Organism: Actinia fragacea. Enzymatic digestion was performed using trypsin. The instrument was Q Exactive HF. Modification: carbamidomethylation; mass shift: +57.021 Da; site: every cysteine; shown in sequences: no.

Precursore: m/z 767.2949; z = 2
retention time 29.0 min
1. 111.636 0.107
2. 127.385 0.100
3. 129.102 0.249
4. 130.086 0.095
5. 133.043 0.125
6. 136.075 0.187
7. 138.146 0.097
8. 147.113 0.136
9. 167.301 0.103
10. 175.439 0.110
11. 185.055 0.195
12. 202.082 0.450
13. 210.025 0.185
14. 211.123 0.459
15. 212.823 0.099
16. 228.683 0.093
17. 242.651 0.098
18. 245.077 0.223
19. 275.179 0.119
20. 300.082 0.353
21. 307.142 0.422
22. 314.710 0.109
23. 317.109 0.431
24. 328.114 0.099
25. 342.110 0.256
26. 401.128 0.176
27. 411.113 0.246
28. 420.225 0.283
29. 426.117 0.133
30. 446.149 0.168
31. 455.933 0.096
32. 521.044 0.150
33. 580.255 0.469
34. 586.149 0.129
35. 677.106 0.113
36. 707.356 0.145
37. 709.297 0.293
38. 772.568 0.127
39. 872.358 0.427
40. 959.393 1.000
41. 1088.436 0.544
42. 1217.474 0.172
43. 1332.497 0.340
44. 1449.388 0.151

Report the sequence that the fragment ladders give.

The precursor's neutral mass is 1532.575 Da, given m/z 767.2949 and charge 2+.

y series (read from the C-terminus; start 19.018, water plus a proton):
y1 147.113: +128.095 = K
y2 307.142: +160.029 = C(+57.02)
y3 420.225: +113.083 = L/I
y4 580.255: +160.030 = C(+57.02)
y5 709.297: +129.042 = E
y6 872.358: +163.061 = Y
y7 959.393: +87.035 = S
y8 1088.436: +129.043 = E
y9 1217.474: +129.038 = E
y10 1332.497: +115.023 = D
From the final y ion to the full peptide (MH+): 201.09 = possibly N + S (order not shown)

b ions in order from the N-terminus, measured from a proton (1.007):
b2 202.082: +201.075 = possibly N + S (order not shown)
b3 317.109: +115.027 = D
b4 446.149: +129.040 = E

So far the sequence reads {201.075}DEESYECLCK, with masses in place of the unread parts. L is written for L/I.

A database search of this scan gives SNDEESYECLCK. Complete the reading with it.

201.075: SN, 201.075 by calculation
Peptide mass: 1532.576 Da (calculated).

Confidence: 99%
Fragment ions: y1-H2O (129.102), y1-NH3 (130.086), Imm-C(cam) (133.043), Imm-Y (136.075), y1 (147.113), b2-NH3 (185.055), b2 (202.082), internal DE (245.077), b3-NH3 (300.082), y2 (307.142), b3 (317.109), y3 (420.225), b4 (446.149), y4 (580.255), y5 (709.297), y6 (872.358), y7 (959.393), y8 (1088.436), y9 (1217.474), y10 (1332.497)